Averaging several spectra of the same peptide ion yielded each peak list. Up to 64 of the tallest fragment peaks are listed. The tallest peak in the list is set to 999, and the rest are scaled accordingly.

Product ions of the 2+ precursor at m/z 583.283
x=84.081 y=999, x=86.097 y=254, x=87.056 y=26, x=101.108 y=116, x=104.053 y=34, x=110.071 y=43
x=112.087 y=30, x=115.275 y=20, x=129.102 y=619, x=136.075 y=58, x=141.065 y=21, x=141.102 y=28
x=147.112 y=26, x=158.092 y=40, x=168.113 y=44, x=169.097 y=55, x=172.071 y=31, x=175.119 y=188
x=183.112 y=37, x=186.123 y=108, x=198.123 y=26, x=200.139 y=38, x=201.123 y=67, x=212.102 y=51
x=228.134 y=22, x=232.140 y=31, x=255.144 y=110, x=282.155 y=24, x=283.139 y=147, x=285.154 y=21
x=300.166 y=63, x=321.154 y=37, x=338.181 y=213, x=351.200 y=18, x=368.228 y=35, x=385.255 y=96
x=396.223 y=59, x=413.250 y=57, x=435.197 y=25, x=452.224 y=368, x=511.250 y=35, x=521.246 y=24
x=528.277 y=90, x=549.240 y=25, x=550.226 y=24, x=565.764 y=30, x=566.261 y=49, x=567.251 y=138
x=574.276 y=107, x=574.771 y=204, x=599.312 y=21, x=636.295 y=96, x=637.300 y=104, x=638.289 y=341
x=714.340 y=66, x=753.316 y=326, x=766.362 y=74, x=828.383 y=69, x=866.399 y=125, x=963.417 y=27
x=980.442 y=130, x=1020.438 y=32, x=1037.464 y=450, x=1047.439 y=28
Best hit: KGNLDAN(deam)NYR (leaning); alternatively KGNIDAN(deam)NYR (doubtful)
Matched peaks under the best match: 84.08 imm(K-NH3); 86.10 imm(L/I); 87.06 imm(N); 101.11 a1; 112.09 imm(R-NH3); 136.08 imm(Y); 158.09 y1-NH3; 168.11 b2-H2O; 169.10 b2-NH3; 172.07 int(GN); 175.12 y1; 186.12 b2; 200.14 int(NL-CO); 228.13 int(NL); 282.16 b3-H2O; 283.14 b3-NH3; 285.15 int(GNL); 300.17 b3; 321.15 y2-NH3; 338.18 y2; 385.26 a4; 396.22 b4-NH3; 413.25 b4; 435.20 y3-NH3; 452.22 y3; 511.25 b5-NH3; 528.28 b5; 549.24 y4-H2O; 550.23 y4-NH3; 567.25 y4; 574.28 parent-H2O++; 574.77 parent-NH3++; 599.31 b6; 638.29 y5; 714.34 b7; 753.32 y6; 828.38 b8; 866.40 y7; 963.42 y8-NH3; 980.44 y8; 1020.44 y9-NH3; 1037.46 y9

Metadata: Sampled organism(s): Escherichia coli. Method used for fragmentation: HCD.